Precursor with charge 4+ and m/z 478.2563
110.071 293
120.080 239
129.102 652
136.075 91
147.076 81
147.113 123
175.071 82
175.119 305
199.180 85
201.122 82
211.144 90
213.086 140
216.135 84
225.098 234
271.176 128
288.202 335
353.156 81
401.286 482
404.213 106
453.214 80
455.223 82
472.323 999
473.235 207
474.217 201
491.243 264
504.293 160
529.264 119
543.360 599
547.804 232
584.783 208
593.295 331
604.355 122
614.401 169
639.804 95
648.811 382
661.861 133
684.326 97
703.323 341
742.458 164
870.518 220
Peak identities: {"175.119": "y1 +R", "288.202": "y2 +L", "401.286": "y3 +L", "472.323": "y4 +A", "543.360": "y5 +A", "614.401": "y6 +A", "742.458": "y7 +Q", "870.518": "y8 +Q", "504.293": "y9²⁺ +H", "547.804": "y10²⁺ +S", "661.861": "y12²⁺ +DI", "175.071": "b2 +SS", "404.213": "b4 +KT", "491.243": "b5 +S", "703.323": "b7 +PD", "584.783": "b11²⁺", "648.811": "b12²⁺ +Q", "684.326": "b13²⁺ +A", "271.176": "y2-NH3", "473.235": "b5-H2O", "474.217": "b5-NH3", "639.804": "b12-H2O²⁺", "147.076": "a2", "201.122": "internal IS", "213.086": "internal PD", "216.135": "internal SK", "225.098": "internal SH", "353.156": "internal SHQ", "110.071": "immonium H"}
Proposed peptide: SSKTSPDISHQQAAALLR
Probability: 99%
Mods: none | Molecular formula: C80H136N26O28 | Monoisotopic mass: 1909.0017 Da | Precursor mass error: -3.0 ppm

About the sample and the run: Conditions of this sample: run type: standard. Fragmentation type: HCD. No biological sample was used; the peptides were synthesised.